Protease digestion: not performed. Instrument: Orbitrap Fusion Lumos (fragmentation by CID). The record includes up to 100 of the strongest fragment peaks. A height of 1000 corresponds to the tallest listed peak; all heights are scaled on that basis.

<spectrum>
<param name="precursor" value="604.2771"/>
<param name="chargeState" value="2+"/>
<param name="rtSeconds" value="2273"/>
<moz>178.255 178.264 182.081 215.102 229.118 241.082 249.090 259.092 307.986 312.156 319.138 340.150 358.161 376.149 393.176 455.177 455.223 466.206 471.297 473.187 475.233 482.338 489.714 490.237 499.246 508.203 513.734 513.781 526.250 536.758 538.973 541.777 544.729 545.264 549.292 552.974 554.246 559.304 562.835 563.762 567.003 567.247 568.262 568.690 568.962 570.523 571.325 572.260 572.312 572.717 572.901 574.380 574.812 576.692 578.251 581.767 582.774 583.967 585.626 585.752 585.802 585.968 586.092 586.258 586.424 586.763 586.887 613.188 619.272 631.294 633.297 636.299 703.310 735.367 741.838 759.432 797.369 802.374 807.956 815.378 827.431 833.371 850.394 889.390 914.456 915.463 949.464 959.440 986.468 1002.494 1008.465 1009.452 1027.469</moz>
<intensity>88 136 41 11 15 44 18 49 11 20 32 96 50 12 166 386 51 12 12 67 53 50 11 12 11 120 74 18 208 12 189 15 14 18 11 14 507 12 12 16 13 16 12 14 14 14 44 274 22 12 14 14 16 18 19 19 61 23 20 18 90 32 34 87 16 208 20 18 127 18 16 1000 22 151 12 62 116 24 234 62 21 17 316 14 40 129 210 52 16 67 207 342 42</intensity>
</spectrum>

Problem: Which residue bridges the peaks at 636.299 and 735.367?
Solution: Delta = 99.068; match: valine (V) (residue mass 99.068).

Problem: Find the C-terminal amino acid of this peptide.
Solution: Y (tyrosine).

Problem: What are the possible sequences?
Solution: EEVDVKDPNY (99%)

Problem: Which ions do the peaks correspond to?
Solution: 182.081 is y1; 215.102 is int. VD; 229.118 is int. EV; 241.082 is b2-H2O; 259.092 is b2; 340.150 is b3-H2O; 358.161 is b3; 376.149 is y3-NH3; 393.176 is y3; 455.177 is b4-H2O; 455.223 is int. KDPN; 473.187 is b4; 475.233 is y8²⁺; 508.203 is y4; 554.246 is b5-H2O; 572.260 is b5; 619.272 is y5-NH3; 636.299 is y5; 735.367 is y6; 797.369 is b7-H2O; 815.378 is b7; 833.371 is y7-NH3; 850.394 is y7; 949.464 is y8; 1008.465 is b9-H2O; 1009.452 is b9-NH3

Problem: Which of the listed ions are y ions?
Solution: y1, y3, y4, y5, y6, y7 and y8.

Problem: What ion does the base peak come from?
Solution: Ion: y5. m/z: 636.299. Corresponds to the last 5 residues (KDPNY), charge 1+.

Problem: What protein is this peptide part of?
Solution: Programmed cell death protein 4 (PDCD4, Q53EL6), residues 134 to 143.